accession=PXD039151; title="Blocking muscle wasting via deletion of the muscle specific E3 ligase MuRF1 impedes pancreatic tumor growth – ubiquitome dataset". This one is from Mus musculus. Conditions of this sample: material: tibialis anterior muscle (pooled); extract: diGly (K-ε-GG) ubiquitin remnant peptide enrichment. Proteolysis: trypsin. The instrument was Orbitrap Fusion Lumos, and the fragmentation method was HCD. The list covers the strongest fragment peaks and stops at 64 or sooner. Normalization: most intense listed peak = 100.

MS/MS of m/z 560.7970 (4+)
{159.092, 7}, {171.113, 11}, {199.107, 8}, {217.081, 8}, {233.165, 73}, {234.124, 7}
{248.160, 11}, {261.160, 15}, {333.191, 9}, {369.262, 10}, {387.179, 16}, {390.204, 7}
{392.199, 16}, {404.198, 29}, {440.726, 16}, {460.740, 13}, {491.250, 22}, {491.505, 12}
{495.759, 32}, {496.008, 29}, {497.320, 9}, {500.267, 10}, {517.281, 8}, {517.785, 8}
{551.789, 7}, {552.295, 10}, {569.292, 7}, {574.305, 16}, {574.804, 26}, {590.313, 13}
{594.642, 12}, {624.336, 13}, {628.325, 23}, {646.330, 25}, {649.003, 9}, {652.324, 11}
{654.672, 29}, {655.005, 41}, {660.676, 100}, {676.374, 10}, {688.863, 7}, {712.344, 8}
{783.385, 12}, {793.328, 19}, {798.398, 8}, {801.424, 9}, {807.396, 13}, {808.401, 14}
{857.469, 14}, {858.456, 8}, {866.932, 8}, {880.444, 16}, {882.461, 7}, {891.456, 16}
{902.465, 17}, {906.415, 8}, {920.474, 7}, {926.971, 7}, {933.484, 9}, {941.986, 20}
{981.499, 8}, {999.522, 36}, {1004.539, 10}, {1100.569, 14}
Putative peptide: FLPTGYRLPVDTPHFNHTK
Chance of being right: 90%
Mods: none | Chemical formula: C105H154N28O27 | Monoisotopic mass: 2239.1538 Da | Error: +2.3 ppm | Intensity explained: 44% | Bond coverage: 8 of 18 | From protein: Nebulin (Neb, A0A571BF58) | Location: 5680-5698 | Organism: Mus musculus | Residues whose order the peaks leave open: F1-L2, G5-D11, F15-H17, T18-K19
Identified fragments: 248.160: y2+ | 646.330: y5+ | 783.385: y6+ | 392.199: y6++ | 880.444: y7+ | 440.726: y7++ | 981.499: y8+ | 491.250: y8++ | 891.456: y15++ | 594.642: y15+++ | 941.986: y16++ | 628.325: y16+++ | 660.676: y17+++ | 495.759: y17++++ | 261.160: b2+ | 882.461: y15-H2O++ | 233.165: a2+ | 496.008: y17++++ iso1